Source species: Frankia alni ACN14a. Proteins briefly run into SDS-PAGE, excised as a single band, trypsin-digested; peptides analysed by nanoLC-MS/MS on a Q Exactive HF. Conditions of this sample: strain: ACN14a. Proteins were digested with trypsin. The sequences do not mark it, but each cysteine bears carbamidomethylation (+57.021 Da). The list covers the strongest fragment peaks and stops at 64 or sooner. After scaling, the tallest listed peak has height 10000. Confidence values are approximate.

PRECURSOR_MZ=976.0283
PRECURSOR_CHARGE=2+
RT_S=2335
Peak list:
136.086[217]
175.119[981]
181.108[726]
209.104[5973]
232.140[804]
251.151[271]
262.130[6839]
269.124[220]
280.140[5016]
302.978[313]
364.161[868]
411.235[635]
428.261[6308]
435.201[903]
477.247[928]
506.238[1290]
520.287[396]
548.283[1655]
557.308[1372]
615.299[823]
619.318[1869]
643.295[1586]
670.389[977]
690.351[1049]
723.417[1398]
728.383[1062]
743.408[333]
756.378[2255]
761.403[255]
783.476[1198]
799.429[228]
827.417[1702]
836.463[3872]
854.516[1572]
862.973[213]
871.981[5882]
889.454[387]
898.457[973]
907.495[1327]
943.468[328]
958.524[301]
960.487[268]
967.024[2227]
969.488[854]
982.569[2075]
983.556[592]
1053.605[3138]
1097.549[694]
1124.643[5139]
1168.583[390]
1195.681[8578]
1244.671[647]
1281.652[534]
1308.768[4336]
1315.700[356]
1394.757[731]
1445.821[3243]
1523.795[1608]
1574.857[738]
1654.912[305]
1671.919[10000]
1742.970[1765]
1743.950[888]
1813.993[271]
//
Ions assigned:
175.119  y1+
181.108  a2+
209.104  b2+
232.140  y2+
251.151  internal HL
262.130  b3-H2O+
280.140  b3+
364.161  internal PEH
411.235  y4-NH3+
428.261  y4+
435.201  internal APEH
477.247  internal PEHL
506.238  b5+
548.283  internal PEHLA
557.308  y5+
615.299  a6+
619.318  internal PEHLAA
643.295  b6+
670.389  y6+
723.417  y14++
728.383  a7+
756.378  b7+
783.476  y7+
827.417  b8+
836.463  y16++
854.516  y8+
862.973  y17-H2O++
871.981  y17++
898.457  b9+
907.495  y18++
967.024  precursor-H2O++
969.488  b10+
982.569  y9+
1053.605  y10+
1097.549  b11+
1124.643  y11+
1168.583  b12+
1195.681  y12+
1308.768  y13+
1394.757  b14+
1445.821  y14+
1523.795  b15+
1574.857  y15+
1671.919  y16+
1742.970  y17+
1813.993  y18+
Putative peptide: HAAPEHLAAAQALLEPVGR (prob. 0.99)
PTMs: none
Mass error: -0.8 ppm
Share of listed intensity explained: 93%
Bonds covered: 17 of 18
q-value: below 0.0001
Organism: Frankia alni
Order not shown by the fragments: P16-V17